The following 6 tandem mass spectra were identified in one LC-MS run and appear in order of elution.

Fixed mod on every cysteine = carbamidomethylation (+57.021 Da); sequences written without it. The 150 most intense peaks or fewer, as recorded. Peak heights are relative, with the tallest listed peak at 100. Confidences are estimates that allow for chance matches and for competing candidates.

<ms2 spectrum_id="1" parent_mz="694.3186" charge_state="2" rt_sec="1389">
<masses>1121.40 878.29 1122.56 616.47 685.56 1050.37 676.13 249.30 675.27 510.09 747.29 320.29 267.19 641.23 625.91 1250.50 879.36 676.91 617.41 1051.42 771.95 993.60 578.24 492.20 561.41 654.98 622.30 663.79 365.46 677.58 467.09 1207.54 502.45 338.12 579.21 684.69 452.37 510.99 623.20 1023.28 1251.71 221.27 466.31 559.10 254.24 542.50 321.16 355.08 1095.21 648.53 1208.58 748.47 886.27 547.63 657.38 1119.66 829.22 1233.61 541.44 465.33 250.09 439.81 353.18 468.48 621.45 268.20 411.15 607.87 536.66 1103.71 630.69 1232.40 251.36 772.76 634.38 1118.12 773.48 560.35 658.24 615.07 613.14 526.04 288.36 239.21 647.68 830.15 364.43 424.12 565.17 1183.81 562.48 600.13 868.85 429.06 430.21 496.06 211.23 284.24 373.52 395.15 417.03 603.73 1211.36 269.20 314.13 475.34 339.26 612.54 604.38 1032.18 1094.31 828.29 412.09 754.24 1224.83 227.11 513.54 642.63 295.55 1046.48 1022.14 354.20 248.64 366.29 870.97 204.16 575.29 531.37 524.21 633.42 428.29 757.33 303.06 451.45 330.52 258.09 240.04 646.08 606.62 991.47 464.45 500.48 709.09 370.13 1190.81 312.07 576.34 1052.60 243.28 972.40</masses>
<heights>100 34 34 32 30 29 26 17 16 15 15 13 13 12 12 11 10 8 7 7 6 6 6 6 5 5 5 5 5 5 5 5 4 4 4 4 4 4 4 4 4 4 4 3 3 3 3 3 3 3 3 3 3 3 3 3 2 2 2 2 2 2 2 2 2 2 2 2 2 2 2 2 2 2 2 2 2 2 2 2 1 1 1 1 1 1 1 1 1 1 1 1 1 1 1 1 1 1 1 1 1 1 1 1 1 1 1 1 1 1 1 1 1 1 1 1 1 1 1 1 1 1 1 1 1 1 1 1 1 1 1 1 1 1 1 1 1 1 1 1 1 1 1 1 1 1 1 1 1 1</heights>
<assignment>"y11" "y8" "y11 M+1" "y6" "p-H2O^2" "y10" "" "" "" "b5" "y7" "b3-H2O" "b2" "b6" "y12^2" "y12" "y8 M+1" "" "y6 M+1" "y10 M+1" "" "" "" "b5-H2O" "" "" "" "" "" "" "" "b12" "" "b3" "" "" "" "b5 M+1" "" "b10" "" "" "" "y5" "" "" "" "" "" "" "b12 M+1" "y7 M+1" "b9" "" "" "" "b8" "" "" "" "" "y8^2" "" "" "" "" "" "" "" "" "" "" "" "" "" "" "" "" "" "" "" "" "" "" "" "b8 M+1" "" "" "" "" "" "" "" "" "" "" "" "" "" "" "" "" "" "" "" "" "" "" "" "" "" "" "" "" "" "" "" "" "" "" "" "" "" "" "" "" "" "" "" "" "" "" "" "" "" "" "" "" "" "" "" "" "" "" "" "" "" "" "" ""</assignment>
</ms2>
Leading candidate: HEAGDMMGGHAIR[+6.0201]
Confidence: 0.99
Not ruled out: nothing close
Mods: a heavy SILAC label on R13
Monoisotopic mass: 1386.6228 Da
Bond coverage: 10 of 12

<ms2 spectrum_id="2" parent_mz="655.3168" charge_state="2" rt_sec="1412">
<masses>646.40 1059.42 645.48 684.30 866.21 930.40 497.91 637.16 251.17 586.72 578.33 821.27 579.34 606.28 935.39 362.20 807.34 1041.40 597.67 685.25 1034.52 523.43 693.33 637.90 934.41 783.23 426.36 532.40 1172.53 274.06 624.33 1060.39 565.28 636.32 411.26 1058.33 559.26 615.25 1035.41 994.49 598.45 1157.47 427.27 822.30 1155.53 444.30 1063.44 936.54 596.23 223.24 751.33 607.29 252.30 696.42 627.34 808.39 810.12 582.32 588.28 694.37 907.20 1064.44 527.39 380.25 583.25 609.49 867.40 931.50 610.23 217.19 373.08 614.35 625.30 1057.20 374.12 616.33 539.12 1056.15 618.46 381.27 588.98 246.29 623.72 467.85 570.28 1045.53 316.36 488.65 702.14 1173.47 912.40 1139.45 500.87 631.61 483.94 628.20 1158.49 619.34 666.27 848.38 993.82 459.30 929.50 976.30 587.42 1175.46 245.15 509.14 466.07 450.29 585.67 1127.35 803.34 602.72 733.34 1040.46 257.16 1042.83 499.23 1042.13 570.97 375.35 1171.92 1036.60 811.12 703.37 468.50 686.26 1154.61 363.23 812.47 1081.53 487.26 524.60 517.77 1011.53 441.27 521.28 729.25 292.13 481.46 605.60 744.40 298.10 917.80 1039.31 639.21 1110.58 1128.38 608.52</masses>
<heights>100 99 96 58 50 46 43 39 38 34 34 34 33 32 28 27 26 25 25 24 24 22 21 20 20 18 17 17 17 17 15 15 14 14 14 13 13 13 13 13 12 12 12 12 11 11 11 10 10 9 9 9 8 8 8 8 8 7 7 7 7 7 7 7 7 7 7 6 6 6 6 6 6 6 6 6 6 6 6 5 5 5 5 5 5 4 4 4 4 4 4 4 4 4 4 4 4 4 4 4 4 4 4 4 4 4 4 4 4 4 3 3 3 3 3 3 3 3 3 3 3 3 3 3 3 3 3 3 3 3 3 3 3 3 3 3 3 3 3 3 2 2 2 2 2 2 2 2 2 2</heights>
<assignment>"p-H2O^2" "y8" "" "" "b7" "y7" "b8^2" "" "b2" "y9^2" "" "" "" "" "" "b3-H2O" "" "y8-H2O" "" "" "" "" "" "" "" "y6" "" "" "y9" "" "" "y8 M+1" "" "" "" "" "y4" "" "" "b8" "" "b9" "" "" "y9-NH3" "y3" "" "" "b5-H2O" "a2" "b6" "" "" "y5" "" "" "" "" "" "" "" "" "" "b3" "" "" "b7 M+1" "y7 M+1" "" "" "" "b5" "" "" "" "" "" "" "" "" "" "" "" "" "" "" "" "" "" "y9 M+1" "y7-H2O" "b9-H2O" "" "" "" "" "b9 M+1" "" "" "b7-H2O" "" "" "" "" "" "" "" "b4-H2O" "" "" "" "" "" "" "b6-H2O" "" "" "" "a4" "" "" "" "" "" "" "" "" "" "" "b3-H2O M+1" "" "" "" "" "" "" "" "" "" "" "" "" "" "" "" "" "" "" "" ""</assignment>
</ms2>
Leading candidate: HLEFSHDQYK[+6.0201]
Confidence: 0.99
Not ruled out: nothing close
Mods: a heavy SILAC label on K10
Monoisotopic mass: 1308.6194 Da
Bond coverage: 9 of 9

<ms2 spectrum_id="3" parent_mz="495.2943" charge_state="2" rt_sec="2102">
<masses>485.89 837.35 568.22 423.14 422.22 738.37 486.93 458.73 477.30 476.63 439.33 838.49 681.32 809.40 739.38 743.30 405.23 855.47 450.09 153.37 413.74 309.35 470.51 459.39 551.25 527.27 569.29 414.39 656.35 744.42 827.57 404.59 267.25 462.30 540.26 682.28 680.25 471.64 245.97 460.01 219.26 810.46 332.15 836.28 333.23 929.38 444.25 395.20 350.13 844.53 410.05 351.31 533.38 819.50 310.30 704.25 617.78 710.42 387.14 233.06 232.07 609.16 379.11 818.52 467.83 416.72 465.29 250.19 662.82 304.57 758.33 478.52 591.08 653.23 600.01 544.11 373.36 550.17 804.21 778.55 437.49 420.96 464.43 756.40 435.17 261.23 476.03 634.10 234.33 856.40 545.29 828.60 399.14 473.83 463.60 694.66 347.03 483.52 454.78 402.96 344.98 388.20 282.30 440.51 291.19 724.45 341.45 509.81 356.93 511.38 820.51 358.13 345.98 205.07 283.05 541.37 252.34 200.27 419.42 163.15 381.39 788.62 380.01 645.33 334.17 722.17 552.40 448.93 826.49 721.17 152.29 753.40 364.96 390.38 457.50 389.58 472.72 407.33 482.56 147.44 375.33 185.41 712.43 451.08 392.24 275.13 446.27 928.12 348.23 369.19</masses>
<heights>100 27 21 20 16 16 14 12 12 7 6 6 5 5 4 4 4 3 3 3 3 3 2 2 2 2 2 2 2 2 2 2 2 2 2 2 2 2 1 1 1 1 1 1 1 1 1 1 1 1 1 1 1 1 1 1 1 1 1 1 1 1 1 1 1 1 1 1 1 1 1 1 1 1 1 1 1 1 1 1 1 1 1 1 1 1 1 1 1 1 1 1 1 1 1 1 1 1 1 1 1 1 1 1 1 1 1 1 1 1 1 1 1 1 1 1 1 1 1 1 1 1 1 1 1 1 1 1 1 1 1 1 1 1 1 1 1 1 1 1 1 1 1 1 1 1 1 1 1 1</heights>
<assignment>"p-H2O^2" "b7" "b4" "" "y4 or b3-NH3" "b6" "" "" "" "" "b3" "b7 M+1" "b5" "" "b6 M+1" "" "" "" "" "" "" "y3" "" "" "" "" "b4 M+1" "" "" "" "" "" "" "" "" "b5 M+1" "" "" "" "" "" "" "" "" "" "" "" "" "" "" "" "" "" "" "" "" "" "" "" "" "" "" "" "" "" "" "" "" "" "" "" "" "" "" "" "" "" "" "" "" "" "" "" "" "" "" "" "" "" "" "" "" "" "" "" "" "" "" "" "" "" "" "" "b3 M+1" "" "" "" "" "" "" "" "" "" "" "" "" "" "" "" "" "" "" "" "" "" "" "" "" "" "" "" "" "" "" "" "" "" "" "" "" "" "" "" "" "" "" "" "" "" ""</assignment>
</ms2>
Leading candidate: R[+6.0201]FEELGVK[+6.0201]
Confidence: 0.99
Not ruled out: nothing close
Mods: a heavy SILAC label on R1 and a heavy SILAC label on K8
Monoisotopic mass: 988.5744 Da
Bond coverage: 5 of 7

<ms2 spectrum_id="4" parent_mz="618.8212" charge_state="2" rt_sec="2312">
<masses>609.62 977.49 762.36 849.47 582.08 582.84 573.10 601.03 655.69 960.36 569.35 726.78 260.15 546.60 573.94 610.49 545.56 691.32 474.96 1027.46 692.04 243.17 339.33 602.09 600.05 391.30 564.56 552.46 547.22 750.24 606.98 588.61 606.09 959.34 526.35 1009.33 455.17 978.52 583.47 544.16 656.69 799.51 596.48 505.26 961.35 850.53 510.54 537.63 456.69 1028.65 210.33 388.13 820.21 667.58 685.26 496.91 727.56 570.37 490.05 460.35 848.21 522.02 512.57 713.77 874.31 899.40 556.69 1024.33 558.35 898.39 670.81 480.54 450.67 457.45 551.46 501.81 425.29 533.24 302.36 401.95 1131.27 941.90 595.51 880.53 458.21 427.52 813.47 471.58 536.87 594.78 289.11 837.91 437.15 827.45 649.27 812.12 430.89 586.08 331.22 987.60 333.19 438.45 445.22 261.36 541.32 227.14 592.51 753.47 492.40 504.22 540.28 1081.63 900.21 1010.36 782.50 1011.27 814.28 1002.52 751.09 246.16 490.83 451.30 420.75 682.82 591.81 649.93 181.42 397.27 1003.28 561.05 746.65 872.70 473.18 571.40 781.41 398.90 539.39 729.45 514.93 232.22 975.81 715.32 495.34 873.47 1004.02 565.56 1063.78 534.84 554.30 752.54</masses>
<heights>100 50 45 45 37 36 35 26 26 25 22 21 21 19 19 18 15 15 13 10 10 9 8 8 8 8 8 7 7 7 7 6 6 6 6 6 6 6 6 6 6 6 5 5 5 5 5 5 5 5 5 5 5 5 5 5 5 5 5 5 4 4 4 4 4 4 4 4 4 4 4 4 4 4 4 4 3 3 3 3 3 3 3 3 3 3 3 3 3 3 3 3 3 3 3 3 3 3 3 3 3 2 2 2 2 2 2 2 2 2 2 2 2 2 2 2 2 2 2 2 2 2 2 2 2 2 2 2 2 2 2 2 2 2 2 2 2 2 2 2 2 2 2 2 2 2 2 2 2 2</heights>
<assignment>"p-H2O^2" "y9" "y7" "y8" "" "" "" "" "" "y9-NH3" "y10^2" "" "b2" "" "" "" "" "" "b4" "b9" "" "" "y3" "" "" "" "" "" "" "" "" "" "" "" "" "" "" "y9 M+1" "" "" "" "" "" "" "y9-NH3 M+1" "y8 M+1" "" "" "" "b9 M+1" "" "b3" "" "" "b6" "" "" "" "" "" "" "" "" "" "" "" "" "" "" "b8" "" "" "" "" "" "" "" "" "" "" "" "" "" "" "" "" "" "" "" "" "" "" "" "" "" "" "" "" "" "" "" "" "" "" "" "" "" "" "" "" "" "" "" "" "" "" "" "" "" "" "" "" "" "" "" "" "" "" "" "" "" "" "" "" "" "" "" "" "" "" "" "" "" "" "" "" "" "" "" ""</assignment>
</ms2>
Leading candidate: VCQSPINVEGK[+6.0201]
Confidence: 0.99
Not ruled out: nothing close
Mods: a heavy SILAC label on K11
Monoisotopic mass: 1235.6276 Da
Bond coverage: 7 of 10

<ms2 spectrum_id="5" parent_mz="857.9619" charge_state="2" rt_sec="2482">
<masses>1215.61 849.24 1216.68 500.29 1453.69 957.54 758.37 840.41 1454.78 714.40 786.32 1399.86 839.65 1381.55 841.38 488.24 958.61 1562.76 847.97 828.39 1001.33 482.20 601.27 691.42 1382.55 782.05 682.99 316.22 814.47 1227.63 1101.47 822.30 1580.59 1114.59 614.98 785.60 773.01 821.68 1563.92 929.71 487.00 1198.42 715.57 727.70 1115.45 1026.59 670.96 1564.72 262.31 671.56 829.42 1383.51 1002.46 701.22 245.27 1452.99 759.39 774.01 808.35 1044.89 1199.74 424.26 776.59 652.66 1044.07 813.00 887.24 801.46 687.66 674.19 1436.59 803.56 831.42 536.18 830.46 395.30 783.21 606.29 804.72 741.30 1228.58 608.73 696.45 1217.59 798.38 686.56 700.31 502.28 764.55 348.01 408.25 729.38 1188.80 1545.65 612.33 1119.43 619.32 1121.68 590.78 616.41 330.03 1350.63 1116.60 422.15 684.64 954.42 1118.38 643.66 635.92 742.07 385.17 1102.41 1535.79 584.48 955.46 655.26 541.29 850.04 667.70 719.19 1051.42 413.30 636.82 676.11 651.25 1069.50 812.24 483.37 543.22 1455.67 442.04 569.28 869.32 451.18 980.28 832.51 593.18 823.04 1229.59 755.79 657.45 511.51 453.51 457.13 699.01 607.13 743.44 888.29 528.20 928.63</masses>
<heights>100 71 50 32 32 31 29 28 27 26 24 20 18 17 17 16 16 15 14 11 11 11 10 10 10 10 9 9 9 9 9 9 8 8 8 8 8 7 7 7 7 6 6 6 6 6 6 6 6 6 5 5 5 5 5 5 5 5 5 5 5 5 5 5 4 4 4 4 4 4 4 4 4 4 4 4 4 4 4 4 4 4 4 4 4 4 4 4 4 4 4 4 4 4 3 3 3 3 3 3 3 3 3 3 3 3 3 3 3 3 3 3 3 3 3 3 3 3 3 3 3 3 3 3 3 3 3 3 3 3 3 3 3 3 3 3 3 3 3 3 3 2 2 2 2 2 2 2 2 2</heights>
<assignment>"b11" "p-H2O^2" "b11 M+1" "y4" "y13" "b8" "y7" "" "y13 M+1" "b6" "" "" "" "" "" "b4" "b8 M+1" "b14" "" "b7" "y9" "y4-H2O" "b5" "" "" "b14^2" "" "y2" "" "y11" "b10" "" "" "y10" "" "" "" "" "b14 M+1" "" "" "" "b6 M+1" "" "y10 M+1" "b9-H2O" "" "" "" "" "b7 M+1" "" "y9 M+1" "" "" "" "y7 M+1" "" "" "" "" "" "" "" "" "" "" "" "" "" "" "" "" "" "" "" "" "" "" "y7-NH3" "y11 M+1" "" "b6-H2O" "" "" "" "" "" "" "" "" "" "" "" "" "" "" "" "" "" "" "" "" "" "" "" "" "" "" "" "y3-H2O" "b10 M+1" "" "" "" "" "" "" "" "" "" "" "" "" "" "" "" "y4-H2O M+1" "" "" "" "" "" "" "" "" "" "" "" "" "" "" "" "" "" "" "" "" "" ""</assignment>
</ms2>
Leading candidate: VR[+6.0201]PEIINESGNPSYK[+6.0201]
Confidence: 0.99
Not ruled out: nothing close
Mods: a heavy SILAC label on R2 and a heavy SILAC label on K15
Monoisotopic mass: 1713.9089 Da
Bond coverage: 10 of 14

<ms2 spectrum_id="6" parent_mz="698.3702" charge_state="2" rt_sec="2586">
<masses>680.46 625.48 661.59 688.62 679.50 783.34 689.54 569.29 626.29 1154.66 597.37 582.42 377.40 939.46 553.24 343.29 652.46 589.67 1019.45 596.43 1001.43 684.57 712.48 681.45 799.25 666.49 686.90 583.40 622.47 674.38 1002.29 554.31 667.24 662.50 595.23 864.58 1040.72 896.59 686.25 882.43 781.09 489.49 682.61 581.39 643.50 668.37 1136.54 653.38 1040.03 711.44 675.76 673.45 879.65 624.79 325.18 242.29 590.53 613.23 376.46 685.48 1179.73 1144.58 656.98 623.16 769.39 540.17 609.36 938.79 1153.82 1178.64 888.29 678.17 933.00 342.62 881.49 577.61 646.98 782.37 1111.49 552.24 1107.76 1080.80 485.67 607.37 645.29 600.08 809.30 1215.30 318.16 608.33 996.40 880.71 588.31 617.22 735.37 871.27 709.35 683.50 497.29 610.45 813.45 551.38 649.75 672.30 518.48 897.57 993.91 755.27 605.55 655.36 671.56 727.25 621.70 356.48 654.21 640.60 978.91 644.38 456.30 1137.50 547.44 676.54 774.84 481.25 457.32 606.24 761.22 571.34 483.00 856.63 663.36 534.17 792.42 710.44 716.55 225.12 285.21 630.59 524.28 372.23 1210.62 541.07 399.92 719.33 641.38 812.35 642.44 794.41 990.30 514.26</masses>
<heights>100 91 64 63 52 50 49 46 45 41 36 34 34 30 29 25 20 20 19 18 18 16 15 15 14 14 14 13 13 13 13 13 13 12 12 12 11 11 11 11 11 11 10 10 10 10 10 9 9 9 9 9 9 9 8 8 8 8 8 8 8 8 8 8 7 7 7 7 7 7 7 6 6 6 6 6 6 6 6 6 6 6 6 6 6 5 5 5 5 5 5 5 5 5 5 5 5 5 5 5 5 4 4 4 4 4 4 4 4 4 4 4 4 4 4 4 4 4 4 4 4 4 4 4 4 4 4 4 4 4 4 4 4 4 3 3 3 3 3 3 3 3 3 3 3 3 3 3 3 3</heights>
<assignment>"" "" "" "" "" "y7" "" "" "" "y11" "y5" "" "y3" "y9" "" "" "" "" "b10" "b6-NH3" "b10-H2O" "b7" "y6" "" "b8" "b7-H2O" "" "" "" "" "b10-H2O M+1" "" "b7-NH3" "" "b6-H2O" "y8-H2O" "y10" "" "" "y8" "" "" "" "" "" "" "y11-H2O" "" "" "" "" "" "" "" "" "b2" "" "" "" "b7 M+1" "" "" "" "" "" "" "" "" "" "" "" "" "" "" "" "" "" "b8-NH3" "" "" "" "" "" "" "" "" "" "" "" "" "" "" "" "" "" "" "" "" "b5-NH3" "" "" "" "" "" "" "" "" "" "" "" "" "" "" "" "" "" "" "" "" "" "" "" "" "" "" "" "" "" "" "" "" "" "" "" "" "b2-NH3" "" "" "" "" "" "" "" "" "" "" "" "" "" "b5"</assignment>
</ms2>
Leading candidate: LQNTGVADGYPVR[+6.0201]
Confidence: 0.99
Not ruled out: nothing close
Mods: a heavy SILAC label on R13
Monoisotopic mass: 1394.7250 Da
Bond coverage: 8 of 12

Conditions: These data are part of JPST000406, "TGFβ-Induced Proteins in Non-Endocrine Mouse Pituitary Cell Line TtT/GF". Organism of origin: Mus musculus. The study asks which proteins are induced by TGFβ in the mouse pituitary cell line TtT/GF, which has folliculostellate and pericyte-like properties. SILAC was used: vehicle-treated cells in light medium were mixed with heavy-labelled cells treated with TGFβ or with the TGFβ receptor I inhibitor SB431542, in three experiments, with fractionated samples measured twice. Sample details: strain: TtT/GF; material: cultured cells; silac mix: vehicle (light) and SB431542 TGFβ receptor I inhibitor (heavy); fraction: fraction 11. Proteins were digested with trypsin. The mass spectrometer used for acquisition was LTQ Orbitrap. Fragment tolerance: 0.5 m/z.